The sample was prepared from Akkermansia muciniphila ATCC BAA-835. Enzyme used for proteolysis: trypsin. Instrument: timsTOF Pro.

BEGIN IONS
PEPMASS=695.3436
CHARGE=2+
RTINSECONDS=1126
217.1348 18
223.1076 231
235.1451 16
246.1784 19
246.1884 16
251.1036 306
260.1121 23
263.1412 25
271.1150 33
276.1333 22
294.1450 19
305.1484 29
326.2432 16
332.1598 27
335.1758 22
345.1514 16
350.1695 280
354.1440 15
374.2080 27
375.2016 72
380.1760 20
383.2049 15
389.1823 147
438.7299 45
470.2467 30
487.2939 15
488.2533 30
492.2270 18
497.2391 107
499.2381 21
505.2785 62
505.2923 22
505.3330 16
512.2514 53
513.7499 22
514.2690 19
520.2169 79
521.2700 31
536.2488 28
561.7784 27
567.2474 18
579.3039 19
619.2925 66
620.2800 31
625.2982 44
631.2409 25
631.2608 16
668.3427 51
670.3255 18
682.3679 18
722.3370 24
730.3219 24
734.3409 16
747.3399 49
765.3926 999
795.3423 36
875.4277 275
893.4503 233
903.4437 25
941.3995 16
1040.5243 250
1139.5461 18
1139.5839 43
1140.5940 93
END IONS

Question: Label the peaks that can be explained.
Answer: 223.1076 -> a2, 246.1784 -> y2, 251.1036 -> b2, 276.1333 -> internal-FQ, 332.1598 -> b3-H2O, 350.1695 -> b3, 375.2016 -> internal-VFQ, 383.2049 -> y6++, 389.1823 -> internal-QPY, 488.2533 -> y4-NH3, 497.2391 -> b4, 505.2785 -> y4, 512.2514 -> y8-NH3++, 520.2169 -> internal-PYQM, 536.2488 -> internal-FQPY, 561.7784 -> y9-NH3++, 619.2925 -> internal-PYQMV, 625.2982 -> b5, 668.3427 -> y5, 722.3370 -> b6, 765.3926 -> y6, 893.4503 -> y7, 1040.5243 -> y8, 1139.5839 -> y9

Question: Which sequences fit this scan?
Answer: SYVFQPYQMVK
Estimated probability: 99%
Competing matches: nothing close

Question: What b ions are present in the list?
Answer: b2, b3, b4, b5 and b6.

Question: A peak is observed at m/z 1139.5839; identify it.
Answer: m/z 1139.5839: y9, the last 9 residues (VFQPYQMVK), charge 1+.

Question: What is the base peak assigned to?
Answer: m/z: 765.3926 | Ion: y6 | Description: the last 6 residues (PYQMVK), charge 1+

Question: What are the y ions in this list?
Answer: y2, y4, y5, y6, y7, y8 and y9.